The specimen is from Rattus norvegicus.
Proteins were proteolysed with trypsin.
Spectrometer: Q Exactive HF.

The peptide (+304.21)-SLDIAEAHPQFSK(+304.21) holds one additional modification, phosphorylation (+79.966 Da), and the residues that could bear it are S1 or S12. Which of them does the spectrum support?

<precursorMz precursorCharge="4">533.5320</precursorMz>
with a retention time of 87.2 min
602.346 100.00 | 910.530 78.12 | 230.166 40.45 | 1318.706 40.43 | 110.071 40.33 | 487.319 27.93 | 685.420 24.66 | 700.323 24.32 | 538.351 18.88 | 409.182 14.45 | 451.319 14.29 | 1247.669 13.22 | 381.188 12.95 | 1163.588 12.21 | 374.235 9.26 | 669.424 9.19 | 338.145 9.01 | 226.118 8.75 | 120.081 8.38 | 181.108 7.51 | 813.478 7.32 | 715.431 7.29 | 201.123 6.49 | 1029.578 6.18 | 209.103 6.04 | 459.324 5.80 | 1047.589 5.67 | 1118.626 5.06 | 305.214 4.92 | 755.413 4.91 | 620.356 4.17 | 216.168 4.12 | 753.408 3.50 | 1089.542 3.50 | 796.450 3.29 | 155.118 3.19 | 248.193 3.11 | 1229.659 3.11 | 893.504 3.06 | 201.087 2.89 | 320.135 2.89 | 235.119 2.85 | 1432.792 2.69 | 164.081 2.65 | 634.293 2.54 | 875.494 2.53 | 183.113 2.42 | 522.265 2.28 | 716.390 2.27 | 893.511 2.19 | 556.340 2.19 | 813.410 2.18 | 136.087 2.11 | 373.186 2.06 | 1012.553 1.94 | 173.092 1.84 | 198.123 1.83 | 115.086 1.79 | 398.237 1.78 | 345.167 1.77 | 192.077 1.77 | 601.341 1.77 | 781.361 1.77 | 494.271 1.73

Compatible with y3 at 685.420, y5 at 910.530 and y9 at 1318.706: S1. Not compatible: S12. The modification sits at S1, so the peptide is (+304.21)-S(+79.97)LDIAEAHPQFSK(+304.21).

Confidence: very strong, 99%
Fragment matches:
ion	m/z
imm. H	110.071
imm. F	120.081
int AE-CO	173.092
int AH-CO	181.108
int PQ-CO	198.123
int AE	201.087
int AH	209.103
int PQ	226.118
int HP	235.119
cleaved tag	305.214
int EAH-H2O	320.135
int EAH	338.145
int PQF	373.186
y4-H2O++	398.237
int AEAH	409.182
y1	451.319
b2-H3PO4	487.319
y2	538.351
b3-H3PO4	602.346
y3	685.420
b3	700.323
b4-H3PO4	715.431
y4-NH3	796.450
b4	813.410
y4	813.478
y5-NH3	893.504
y5	910.530
y6-H2O	1029.578
y6	1047.589
y7	1118.626
y8-H2O	1229.659
y8	1247.669
y9	1318.706